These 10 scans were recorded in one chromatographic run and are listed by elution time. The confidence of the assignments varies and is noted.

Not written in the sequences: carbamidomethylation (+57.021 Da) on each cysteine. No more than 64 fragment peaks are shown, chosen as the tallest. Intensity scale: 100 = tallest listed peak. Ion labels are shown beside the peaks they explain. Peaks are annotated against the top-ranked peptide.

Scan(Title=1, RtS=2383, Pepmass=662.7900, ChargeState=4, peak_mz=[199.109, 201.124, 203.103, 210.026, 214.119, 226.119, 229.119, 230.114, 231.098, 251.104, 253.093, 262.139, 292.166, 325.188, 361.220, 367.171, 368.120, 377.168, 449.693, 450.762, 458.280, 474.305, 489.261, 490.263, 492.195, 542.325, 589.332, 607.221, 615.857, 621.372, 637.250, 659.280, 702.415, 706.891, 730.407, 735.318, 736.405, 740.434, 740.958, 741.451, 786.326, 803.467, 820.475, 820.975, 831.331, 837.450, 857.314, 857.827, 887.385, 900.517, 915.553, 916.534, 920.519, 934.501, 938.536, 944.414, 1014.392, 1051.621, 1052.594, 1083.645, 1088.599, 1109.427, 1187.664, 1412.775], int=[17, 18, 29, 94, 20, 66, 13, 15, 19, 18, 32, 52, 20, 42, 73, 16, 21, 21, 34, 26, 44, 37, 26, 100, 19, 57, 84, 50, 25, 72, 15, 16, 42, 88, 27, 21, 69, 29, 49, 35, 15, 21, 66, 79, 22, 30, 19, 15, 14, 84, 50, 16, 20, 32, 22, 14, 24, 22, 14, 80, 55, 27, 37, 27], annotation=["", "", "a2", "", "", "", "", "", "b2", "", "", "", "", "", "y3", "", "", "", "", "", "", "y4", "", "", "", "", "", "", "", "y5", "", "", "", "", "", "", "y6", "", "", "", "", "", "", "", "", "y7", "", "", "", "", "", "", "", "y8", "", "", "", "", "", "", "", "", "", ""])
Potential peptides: {"TEDCVGCKRCESACPTDFLSVR picked at isotope +1": "90%"}
Mods: only the fixed ones | Intensity explained: 15% | Backbone bonds with an ion: 7 of 21 | Order not fixed by the main ion series: T1-E2, D3-C14, S20-R22

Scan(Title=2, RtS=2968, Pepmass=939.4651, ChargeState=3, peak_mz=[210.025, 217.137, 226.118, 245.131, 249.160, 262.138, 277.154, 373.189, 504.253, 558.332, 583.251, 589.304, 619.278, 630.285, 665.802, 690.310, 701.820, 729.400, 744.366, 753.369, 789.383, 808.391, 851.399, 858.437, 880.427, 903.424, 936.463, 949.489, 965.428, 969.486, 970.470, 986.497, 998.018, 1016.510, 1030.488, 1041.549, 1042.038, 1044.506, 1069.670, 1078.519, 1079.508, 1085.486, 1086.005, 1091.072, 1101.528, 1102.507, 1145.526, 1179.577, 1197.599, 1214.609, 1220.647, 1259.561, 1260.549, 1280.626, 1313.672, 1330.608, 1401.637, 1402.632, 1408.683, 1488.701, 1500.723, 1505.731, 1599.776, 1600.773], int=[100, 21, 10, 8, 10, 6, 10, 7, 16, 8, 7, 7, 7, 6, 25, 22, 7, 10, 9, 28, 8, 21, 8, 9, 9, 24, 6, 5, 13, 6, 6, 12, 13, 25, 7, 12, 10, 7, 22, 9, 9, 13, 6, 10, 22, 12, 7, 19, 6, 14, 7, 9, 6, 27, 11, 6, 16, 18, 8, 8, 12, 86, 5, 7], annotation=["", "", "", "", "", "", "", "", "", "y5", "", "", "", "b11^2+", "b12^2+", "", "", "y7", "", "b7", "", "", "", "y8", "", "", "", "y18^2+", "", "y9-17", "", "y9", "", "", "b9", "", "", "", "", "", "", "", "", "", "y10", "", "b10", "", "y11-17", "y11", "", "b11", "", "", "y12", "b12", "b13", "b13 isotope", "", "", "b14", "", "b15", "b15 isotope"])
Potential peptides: {"SNGMIIHYNDNAAVVIDQEGNPKGTR picked at isotope +3": "99%"}
Mods: none | Intensity explained: 28% | Backbone bonds with an ion: 14 of 25 | Order not fixed by the main ion series: S1-H7, G20-N21, P22-R26

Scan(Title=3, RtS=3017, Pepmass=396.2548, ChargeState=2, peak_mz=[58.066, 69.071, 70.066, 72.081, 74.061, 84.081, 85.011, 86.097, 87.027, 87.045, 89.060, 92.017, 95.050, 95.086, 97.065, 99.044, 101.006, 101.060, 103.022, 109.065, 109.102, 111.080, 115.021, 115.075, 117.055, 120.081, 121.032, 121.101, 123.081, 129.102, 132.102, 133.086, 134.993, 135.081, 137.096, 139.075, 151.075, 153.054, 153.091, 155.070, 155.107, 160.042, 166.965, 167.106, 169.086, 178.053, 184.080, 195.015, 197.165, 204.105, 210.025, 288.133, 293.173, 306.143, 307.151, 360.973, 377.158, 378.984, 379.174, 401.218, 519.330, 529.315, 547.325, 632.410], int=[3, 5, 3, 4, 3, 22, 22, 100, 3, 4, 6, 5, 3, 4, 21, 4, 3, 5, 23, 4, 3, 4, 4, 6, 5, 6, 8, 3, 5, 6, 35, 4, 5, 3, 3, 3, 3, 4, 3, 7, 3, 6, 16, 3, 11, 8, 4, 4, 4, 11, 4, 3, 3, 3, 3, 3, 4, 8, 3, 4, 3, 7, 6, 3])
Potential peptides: no reliable match

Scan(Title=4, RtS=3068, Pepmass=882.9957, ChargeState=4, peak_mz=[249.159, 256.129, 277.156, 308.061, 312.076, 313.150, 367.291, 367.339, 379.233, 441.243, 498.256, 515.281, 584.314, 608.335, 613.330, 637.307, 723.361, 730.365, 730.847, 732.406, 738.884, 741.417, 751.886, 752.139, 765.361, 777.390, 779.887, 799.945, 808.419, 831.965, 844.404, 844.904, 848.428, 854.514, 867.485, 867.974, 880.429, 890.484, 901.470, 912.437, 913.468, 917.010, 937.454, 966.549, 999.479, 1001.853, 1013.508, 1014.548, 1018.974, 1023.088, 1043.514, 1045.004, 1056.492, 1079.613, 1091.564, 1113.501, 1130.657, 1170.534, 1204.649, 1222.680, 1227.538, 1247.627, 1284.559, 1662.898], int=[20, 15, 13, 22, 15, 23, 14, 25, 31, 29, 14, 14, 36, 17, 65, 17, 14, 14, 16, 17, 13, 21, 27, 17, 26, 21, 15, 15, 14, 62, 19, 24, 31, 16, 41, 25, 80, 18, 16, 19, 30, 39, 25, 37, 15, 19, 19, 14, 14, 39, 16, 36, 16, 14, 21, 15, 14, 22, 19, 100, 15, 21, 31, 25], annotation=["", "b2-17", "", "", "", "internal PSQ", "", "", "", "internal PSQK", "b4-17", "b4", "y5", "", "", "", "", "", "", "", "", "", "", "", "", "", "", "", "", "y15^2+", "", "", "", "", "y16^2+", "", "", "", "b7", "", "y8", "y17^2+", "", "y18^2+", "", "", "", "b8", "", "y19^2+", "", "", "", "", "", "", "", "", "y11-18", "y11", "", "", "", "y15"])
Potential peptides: {"[Carbamyl]-TKLEKEELLQTQLVVAPSQKPVITIDHQATK": "20%", "TK[Carbamyl]LEKEELLQTQLVVAPSQKPVITIDHQATK": "20%"}
Too few site-determining ions to place the modification firmly.

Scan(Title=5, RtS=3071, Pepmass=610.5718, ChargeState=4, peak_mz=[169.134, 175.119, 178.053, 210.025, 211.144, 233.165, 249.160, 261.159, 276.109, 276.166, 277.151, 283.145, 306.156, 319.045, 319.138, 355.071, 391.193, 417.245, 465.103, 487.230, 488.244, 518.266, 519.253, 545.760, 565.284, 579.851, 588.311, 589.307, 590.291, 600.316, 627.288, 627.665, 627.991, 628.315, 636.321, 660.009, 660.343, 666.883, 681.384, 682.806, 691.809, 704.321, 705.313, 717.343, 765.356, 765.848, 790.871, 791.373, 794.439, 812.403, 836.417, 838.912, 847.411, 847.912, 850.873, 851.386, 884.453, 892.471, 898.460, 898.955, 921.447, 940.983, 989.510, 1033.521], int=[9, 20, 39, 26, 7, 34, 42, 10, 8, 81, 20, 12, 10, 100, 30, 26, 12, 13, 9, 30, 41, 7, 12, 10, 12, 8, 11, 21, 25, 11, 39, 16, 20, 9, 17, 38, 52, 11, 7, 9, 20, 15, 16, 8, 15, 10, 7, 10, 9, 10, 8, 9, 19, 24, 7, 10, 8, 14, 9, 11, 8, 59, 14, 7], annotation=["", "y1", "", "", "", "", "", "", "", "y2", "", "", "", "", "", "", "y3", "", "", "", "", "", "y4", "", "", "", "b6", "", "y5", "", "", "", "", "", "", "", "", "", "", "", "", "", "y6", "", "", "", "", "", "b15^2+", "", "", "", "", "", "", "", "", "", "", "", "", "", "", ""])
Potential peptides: {"SSSGLRPSKTLFVINFDAQN[Deamidated]TR": "90%"}
Mods: deamidation on N20 | Intensity explained: 15% | Backbone bonds with an ion: 8 of 21 | Order not fixed by the main ion series: S1-R6, P7-N15

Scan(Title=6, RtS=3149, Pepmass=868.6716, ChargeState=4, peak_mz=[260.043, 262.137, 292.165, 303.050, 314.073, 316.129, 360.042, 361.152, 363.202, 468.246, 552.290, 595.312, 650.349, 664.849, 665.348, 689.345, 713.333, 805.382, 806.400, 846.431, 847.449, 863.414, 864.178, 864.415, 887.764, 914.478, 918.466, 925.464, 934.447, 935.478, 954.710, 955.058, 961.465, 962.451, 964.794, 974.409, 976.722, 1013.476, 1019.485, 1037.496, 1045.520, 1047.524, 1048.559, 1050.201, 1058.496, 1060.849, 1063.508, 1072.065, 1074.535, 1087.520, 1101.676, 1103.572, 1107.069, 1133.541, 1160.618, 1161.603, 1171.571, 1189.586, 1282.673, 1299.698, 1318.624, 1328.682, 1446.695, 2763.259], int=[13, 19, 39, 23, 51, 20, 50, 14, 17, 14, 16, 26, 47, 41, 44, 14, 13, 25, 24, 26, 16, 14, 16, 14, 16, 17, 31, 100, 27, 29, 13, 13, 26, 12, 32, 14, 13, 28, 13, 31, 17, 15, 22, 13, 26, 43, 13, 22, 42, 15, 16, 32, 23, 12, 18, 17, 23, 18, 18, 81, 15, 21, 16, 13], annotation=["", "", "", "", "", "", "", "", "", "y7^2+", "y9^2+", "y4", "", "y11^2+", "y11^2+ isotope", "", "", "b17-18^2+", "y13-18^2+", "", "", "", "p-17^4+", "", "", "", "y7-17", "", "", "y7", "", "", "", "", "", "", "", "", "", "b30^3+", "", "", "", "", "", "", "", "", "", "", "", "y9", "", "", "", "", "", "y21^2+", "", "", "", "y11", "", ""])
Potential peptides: {"QAVVDAVESGHIGGYSGDVWDPQPAPKDHPWR picked at isotope +1": "60%"}

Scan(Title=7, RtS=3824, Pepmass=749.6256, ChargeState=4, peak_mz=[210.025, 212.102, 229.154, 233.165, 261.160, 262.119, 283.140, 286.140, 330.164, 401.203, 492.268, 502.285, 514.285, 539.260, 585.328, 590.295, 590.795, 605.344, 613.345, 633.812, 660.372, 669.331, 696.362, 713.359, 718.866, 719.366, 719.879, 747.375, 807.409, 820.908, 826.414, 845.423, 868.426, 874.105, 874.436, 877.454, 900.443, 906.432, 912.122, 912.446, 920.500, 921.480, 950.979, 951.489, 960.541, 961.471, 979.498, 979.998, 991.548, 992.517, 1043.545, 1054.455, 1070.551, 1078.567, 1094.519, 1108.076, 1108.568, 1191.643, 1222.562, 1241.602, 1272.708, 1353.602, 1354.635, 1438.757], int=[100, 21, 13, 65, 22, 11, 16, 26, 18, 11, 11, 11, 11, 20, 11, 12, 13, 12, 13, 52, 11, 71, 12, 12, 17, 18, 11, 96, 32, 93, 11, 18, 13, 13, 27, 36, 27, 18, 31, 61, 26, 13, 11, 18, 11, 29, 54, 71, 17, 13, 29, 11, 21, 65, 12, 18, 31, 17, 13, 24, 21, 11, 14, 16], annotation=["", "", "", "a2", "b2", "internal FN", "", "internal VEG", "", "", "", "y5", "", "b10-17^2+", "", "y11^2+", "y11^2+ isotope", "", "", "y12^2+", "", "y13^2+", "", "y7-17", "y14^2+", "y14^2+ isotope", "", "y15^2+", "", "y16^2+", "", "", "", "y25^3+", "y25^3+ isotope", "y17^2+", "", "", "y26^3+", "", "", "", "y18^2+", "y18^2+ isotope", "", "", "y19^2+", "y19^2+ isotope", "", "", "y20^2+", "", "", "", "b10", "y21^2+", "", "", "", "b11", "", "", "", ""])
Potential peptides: {"LFNSGNFEKGFIFGVASSAYQVEGGRGR picked at isotope +1": "95%"}
Mods: none | Intensity explained: 53% | Backbone bonds with an ion: 14 of 27 | Order not fixed by the main ion series: L1-F2, S4-F7, S18-E23, G24-R28

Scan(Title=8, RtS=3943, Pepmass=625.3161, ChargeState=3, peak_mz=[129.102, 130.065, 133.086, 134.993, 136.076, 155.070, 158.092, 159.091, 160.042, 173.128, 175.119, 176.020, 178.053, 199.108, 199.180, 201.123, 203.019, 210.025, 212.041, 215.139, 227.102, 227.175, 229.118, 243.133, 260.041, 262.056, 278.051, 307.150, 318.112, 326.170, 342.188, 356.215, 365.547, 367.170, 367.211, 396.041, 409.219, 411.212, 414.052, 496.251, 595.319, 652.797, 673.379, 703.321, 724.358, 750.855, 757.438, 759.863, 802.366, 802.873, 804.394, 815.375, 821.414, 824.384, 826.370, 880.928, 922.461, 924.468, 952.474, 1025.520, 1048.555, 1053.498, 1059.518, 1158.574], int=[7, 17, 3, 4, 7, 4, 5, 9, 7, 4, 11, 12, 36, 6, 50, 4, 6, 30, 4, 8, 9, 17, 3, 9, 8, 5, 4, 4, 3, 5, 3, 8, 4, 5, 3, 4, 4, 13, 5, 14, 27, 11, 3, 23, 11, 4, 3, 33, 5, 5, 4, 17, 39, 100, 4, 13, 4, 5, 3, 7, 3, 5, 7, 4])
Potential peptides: not identified

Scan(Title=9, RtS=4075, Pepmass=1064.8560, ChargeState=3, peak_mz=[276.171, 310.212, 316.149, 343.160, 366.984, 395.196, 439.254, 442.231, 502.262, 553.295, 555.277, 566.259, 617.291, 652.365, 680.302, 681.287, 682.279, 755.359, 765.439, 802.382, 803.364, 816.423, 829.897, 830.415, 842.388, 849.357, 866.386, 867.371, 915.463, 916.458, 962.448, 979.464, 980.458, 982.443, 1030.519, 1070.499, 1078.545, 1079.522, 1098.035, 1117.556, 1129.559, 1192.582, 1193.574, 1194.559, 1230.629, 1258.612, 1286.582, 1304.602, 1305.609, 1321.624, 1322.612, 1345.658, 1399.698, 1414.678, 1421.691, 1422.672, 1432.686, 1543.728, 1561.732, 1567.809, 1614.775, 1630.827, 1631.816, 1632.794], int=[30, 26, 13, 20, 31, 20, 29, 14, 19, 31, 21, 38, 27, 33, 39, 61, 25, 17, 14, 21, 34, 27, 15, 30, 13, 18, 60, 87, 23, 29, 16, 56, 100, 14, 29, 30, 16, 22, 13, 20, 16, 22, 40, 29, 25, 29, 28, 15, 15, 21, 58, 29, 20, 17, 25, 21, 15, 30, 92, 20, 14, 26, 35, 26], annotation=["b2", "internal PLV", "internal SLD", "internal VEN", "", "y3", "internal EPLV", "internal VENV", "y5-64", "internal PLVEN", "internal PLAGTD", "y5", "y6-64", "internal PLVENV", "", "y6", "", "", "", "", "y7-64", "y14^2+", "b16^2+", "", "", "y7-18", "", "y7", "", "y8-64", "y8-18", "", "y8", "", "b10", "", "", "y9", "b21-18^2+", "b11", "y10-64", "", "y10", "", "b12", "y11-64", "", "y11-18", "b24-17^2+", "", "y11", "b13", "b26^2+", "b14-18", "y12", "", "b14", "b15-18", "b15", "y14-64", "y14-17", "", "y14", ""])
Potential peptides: {"FKPLAGTDEASLDSEPLVENVLWN[Deamidated]GNM[Oxidation]TK": "45%", "FKPLAGTDEASLDSEPLVEN[Deamidated]VLWNGNM[Oxidation]TK": "35%", "FKPLAGTDEASLDSEPLVENVLWNGNM[Oxidation]TK picked at isotope +1": "15%"}

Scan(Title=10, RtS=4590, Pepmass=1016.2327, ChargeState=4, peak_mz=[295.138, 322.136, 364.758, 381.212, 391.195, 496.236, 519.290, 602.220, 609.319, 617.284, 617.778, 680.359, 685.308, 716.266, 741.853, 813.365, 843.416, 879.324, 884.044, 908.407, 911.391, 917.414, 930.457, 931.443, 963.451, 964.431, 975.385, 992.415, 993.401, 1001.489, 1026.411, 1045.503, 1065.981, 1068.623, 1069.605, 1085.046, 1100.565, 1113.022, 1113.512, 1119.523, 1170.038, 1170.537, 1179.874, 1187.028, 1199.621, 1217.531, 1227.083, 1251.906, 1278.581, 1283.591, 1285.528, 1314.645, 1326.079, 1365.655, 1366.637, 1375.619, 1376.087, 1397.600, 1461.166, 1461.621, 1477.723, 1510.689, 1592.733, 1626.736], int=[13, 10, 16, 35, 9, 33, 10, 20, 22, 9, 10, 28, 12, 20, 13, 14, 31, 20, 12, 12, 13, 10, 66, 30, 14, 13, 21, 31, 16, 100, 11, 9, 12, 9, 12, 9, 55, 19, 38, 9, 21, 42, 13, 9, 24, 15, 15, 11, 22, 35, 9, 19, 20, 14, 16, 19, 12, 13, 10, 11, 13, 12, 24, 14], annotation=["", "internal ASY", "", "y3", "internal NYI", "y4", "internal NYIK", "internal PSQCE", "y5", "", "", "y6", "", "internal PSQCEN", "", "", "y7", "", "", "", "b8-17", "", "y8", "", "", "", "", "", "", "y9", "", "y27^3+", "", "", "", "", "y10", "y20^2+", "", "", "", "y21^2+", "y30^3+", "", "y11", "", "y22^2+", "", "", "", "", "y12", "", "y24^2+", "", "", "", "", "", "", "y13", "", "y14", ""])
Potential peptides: {"VIPSQCENYIKNYIN[Deamidated]GGQFDKDYDVVASYAIDYAK": "85%", "VIPSQCENYIKNYINGGQ[Deamidated]FDKDYDVVASYAIDYAK": "5%"}
Too few site-determining ions to place the modification firmly.
Mods: deamidation on N15 | Intensity explained: 51% | Backbone bonds with an ion: 18 of 34 | Order not fixed by the main ion series: V1-Q5, C6-N8, Y9-K11, N12-Y13, G16-K21, Y33-K35

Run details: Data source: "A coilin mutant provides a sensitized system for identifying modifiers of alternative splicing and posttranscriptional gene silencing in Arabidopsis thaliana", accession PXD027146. The sample was sourced from Arabidopsis thaliana. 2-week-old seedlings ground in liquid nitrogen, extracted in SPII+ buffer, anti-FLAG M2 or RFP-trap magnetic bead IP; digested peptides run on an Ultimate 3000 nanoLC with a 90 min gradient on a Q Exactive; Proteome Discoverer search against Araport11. Recorded for this sample: strain: Col-0; material: seedlings; time: 2 weeks old. Digestion was done with trypsin. Fragment spectra were generated by HCD and measured on Q Exactive.